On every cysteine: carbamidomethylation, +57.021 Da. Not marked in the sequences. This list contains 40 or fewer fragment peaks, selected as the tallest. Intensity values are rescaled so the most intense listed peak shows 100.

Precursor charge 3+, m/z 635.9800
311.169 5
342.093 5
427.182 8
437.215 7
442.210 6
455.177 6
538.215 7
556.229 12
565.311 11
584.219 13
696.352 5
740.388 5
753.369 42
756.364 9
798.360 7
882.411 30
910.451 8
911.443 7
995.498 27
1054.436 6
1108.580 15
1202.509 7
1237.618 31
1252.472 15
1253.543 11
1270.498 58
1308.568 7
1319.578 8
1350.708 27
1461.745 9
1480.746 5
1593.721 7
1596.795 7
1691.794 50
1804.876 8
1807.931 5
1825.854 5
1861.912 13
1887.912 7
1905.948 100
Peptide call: TLN[-17.0265]DELEIIEGMKFDR
Confidence in the match: leaning
Other contenders: none in contention
Observed mass: 1904.918 Da
Explained peaks: 342.093 = internal N[-17.0265]DE, 427.182 = b4+, 437.215 = y3+, 455.177 = internal LN[-17.0265]DE, 538.215 = b5-H2O+, 556.229 = b5+, 565.311 = y4+, 696.352 = y5+, 740.388 = y12++, 753.369 = y6+, 798.360 = b7+, 882.411 = y7+, 911.443 = b8+, 995.498 = y8+, 1108.580 = y9+, 1237.618 = y10+, 1350.708 = y11+, 1461.745 = y12-H2O+, 1691.794 = y14+, 1804.876 = y15+

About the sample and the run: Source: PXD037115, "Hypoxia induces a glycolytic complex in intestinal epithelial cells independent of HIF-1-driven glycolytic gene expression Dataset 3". Sample source (organism): Homo sapiens. The study asks how hypoxia promotes glycolysis beyond HIF-1-driven transcription of glycolytic enzymes. Rate-limiting glycolytic enzymes were immunoprecipitated from Caco-2 intestinal epithelial cells kept in normoxia or hypoxia (1% O2), and their interactomes were analysed by mass spectrometry. The sample: strain: Caco-2; material: cells. The protein sample was treated with trypsin for digestion. Recorded on Q Exactive. The software merged each recognised isotope cluster into one peak at charge 1.